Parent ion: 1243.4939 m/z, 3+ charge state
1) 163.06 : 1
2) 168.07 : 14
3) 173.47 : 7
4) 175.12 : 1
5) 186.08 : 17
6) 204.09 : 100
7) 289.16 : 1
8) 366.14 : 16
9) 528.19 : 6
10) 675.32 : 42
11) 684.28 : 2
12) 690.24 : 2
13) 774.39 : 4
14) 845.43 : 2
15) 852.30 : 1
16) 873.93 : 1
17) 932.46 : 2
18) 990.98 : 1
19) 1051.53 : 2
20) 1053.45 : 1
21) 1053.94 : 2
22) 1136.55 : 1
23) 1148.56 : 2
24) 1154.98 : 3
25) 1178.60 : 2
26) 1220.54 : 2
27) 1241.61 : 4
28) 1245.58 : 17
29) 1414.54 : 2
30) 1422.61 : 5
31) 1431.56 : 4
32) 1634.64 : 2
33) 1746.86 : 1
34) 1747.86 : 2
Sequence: FC[+57.0215]YN[+1622.5816]VSDC[+57.0215]QSAVPGTMNR (90%)
Explained intensity: 83% | Cleavages seen: 8 of 17 | Residues whose order the peaks leave open: F1-V5, S6-D7, C8-Q9, P13-M16
Peak labels:
ion	m/z
HexNAc-2H2O oxonium	168.07
y1	175.12
HexNAc-H2O oxonium	186.08
HexNAc oxonium	204.09
y2	289.16
HexHexNAc oxonium	366.14
Hex2HexNAc oxonium	528.19
y6	675.32
b5	684.28
y7	774.39
y8	845.43
y9	932.46
Y0^2+	1053.45
Y0^2+ M+1	1053.94
Y1^2+	1154.98
y11	1220.54
b12-NH3	1414.54
y13	1422.61
b12	1431.56

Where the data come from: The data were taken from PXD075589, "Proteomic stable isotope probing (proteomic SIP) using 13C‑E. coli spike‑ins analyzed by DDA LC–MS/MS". Benchmarking of proteomic stable isotope probing: peptides from E. coli grown with defined 13C enrichment (2%, 5%, 50%) were spiked into mouse fecal microbiome peptides at 10:1 or 100:1 ratios, in triplicate. The aim was to assess detection and atom% quantification of labeled peptides in a complex community background. Recorded for this sample: organism: mouse gut microbiome with Escherichia coli spike-in; material: feces peptides spiked with E. coli peptides; treatment: 13C-labeled E. coli peptide spike-in; dose: 2 atom% 13C. Protein cleavage by trypsin. Data were collected with HCD fragmentation on Orbitrap Fusion.